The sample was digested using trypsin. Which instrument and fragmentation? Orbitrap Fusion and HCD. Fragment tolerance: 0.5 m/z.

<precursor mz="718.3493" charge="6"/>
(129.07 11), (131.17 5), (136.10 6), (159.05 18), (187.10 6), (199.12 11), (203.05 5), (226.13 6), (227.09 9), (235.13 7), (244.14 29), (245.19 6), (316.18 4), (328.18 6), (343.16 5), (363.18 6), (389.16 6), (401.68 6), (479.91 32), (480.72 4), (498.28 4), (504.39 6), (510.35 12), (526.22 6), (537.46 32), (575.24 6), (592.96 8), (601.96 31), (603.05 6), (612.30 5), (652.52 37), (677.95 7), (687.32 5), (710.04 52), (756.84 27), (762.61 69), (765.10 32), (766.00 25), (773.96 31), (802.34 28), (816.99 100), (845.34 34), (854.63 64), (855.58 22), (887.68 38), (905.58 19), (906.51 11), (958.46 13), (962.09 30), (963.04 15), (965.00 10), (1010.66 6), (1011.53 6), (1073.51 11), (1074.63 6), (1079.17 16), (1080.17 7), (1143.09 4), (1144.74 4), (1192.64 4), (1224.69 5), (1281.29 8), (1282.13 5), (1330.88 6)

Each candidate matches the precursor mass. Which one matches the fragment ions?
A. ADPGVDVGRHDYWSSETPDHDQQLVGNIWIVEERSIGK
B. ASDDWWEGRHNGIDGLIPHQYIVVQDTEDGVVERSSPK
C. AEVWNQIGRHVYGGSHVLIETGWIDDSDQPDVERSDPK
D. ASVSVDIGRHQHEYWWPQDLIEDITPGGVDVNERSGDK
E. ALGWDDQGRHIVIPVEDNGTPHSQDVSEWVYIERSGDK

Candidate B. Compare the matched b and y ions: 5 for A, 29 for B, 7 for C, 7 for D and 4 for E.

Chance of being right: 99%
Fragment annotation: y1-H2O (129.07), a2 (131.17), imm Y (136.10), y2-H2O (226.13), y2-NH3 (227.09), y2 (244.14), b4 (389.16), y7(2+) (401.68), y9(2+) (479.91), y10(2+) (537.46), b5 (575.24), y11(2+) (601.96), y12(2+) (652.52), b11(2+) (677.95), y13(2+) (710.04), y14(2+) (773.96), y7 (802.34), b21(3+) (816.99), b22(3+) (854.63), b23(3+) (887.68), b16(2+) (905.58), y9 (958.46), b17(2+) (962.09), b18(2+) (1010.66), y10 (1073.51), y10 M+1 (1074.63), b19(2+) (1079.17), b20(2+) (1143.09), b21(2+) (1224.69), b22(2+) (1281.29), b23(2+) (1330.88)